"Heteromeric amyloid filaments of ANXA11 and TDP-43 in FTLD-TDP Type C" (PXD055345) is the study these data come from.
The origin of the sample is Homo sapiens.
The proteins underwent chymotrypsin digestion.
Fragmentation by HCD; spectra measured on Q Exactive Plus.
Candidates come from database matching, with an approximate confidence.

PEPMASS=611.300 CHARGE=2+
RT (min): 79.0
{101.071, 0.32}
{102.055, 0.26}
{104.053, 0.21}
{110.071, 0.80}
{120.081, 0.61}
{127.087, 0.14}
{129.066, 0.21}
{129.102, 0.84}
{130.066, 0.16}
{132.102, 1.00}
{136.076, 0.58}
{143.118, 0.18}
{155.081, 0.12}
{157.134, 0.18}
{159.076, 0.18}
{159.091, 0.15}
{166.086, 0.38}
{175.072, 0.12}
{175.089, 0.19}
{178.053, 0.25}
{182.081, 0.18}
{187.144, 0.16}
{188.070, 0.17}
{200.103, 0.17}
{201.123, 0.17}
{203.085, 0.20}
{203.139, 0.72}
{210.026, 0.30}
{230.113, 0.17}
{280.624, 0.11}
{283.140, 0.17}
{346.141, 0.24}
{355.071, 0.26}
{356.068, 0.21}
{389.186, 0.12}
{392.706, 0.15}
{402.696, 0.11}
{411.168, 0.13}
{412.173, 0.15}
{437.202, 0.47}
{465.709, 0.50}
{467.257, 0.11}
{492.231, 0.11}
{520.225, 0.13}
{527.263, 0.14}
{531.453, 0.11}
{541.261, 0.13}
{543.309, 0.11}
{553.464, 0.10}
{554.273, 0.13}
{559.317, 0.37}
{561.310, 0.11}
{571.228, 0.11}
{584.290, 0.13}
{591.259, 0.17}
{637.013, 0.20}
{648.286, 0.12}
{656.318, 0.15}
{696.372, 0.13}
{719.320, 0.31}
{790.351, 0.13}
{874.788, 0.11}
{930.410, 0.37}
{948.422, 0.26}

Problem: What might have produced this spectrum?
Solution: AMGM[Oxidation]LAGAATGAAL (0.90); else AM[Oxidation]GMLAGAATGAAL (0.05)
The fragments leave the site open.

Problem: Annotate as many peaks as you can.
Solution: 104.053 [immonium M] | 132.102 [y1] | 175.089 [a2] | 200.103 [internal-AGA] | 203.085 [b2] | 203.139 [y2] | 230.113 [internal-ATG] | 389.186 [internal-GM[Oxidation]LA] | 492.231 [a5] | 520.225 [b5] | 527.263 [b6-64] | 591.259 [b6] | 648.286 [b7] | 719.320 [b8] | 790.351 [b9] | 930.410 [b11-18] | 948.422 [b11]

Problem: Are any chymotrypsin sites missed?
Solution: The sequence shows 1: after L5.

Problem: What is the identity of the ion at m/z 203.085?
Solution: m/z 203.085, ion b2, the first 2 residues (AM), charge 1+.

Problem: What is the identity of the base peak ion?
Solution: The peak at m/z 132.102 is assigned to y1, which represents the last residue (L), charge 1+.